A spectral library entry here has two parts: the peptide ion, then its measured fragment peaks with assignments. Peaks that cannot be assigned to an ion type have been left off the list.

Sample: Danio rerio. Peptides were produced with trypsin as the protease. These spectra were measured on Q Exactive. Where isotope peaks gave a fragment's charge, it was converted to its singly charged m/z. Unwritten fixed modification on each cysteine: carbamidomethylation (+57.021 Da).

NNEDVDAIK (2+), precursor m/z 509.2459
```text
#1 129.102;40 y1-H2O+
#2 130.086;30 y1-NH3+
#3 147.113;100 y1+
#4 212.067;33 b2-NH3+
#5 229.092;25 b2+
#6 260.197;18 y2+
#7 331.234;11 y3+
#8 446.259;44 y4+
#9 545.329;29 y5+
#10 660.357;68 y6+
#11 789.398;31 y7+
```
Estimated confidence: near certain

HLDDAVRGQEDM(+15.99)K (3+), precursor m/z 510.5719
```text
#1 102.055;7 immonium E
#2 110.072;100 immonium H
#3 129.102;49 y1-H2O+
#4 130.086;15 y1-NH3+
#5 147.113;31 y1+
#6 223.155;40 a2+
#7 230.150;27 y2-CH4SO+
#8 251.150;36 b2+
#9 294.148;30 y2+
#10 985.506;8 y9-CH4SO+
#11 1049.502;7 y9+
#12 1121.530;7 b10+
#13 1215.558;20 y11-CH4SO+
#14 1236.558;77 b11+
#15 1279.555;14 y11+
#16 1328.643;26 y12-CH4SO+
#17 1392.641;13 y12+
#18 1529.700;42 p+
```
Estimated confidence: near certain